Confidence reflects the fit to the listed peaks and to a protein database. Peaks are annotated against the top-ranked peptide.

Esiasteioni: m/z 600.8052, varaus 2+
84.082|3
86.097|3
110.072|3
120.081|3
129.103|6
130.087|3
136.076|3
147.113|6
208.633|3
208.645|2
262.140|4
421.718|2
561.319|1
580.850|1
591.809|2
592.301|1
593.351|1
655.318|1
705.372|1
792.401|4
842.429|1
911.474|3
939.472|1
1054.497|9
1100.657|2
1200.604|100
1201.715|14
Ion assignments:
p: 1200.604
b_10: 1054.497
y_1-H2O: 129.103
y_1: 147.113
y_2: 262.140
b_8: 792.401
a_9: 911.474
K-NH3 immonium: 84.082
Y immonium: 136.076
F immonium: 120.081
L/I immonium: 86.097
y_1-NH3: 130.087
b_9: 939.472
b_5: 561.319
b_7: 705.372
Best match: GRYLASGSFDK [99%]
PTMs: none; Monoisotopic mass: 1199.5935 Da; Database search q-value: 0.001; Precursor neutral mass: 1199.596 Da

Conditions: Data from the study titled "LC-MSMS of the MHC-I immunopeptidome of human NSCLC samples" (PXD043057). The specimen is from Homo sapiens. Experimental condition: material: lung tumor tissue; clinical group: non-small cell lung carcinoma; extract: MHC class I immunoprecipitation (W6/32), eluted peptides. Proteolytic digestion was not part of the sample preparation. Data were collected on orbitrap.